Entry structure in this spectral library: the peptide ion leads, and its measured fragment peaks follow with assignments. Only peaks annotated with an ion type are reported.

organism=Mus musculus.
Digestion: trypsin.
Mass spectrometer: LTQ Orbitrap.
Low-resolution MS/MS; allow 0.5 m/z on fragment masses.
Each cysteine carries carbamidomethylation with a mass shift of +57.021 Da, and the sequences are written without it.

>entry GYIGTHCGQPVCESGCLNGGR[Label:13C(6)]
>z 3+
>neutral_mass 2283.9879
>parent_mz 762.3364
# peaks
[522.2, 27] y5+
[558.2, 18] y10++
[576.8, 13] b11-H2O++
[586.0, 48] b11++
[656.2, 73] y12++
[665.9, 25] b12++
[730.4, 36] b13++
[802.1, 18] b15++
[826.4, 28] y8+
[938.7, 22] b17++ or y17-H2O++
[955.4, 25] y9+
[974.3, 100] b9+
[976.5, 26] y18++
[1033.1, 11] y19++
[1115.3, 57] y10+
Match confidence: 99%

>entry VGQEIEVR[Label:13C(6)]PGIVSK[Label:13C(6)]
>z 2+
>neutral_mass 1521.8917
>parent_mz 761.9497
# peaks
[240.1, 10] y2+
[339.4, 18] y3+
[396.2, 8] b4-H2O+
[414.3, 14] b4+
[499.4, 8] a5+
[555.6, 14] y10++
[588.4, 10] y6-H2O+
[606.5, 64] y6+
[607.4, 10] y6+ isotope
[619.8, 17] y11++
[628.4, 7] a6+
[638.2, 7] b6-H2O+
[656.4, 13] b6+
[684.2, 21] y12++
[685.8, 7] b13++
[712.4, 42] y13++
[750.5, 13] y7-H2O+
[752.9, 73] precursor-H2O++
[867.6, 74] y8+
[868.6, 15] y8+ isotope
[917.5, 100] b8+
[918.6, 24] b8+ isotope
[996.7, 73] y9+
[997.8, 16] y9+ isotope
[1109.8, 53] y10+
[1110.8, 11] y10+ isotope
[1184.7, 37] b11+
[1185.8, 11] b11+ isotope
[1238.8, 20] y11+
[1239.8, 8] y11+ isotope
[1283.7, 57] b12+
[1284.7, 25] b12+ isotope
[1370.7, 13] b13+
Match confidence: 99%